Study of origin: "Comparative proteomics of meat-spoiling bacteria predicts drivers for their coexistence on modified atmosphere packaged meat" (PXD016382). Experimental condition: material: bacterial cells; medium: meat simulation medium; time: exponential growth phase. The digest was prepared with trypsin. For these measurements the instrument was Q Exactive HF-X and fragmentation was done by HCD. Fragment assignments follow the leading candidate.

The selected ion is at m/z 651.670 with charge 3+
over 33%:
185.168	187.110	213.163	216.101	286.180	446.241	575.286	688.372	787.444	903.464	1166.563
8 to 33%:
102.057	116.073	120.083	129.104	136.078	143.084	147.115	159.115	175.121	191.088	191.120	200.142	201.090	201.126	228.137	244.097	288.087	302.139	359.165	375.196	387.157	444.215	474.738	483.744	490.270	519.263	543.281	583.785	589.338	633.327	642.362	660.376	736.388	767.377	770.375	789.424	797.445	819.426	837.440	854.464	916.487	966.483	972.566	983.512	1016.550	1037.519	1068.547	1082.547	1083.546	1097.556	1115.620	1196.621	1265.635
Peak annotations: 175.121 (y1 +R), 446.241 (y4 +AAE), 575.286 (y5 +E), 688.372 (y6 +I), 787.444 (y7 +V), 916.487 (y8 +E), 903.464 (y16++), 736.388 (b6), 837.440 (b7 +T), 966.483 (b8 +E), 483.744 (b8++), 1037.519 (b9 +A), 519.263 (b9++), 1166.563 (b10 +E), 583.785 (b10++), 1265.635 (b11 +V), 819.426 (b7-H2O), 474.738 (b8-H2O++), 143.084 (AA internal), 185.168 (VI-CO internal), 201.090 (EA internal), 213.163 (VI internal), 302.139 (ATE internal), 102.057 (immonium E), 120.083 (immonium F), 136.078 (immonium Y)
Best match: FYRPTATEAEVIEAAER
Probability: 99%
Molecular formula: C86H133N23O29; Calculated mass: 1951.9640 Da; Share of listed intensity explained: 58%; Bond coverage: 10 of 16; Order not shown by the fragments: Y2-A6, A14-E16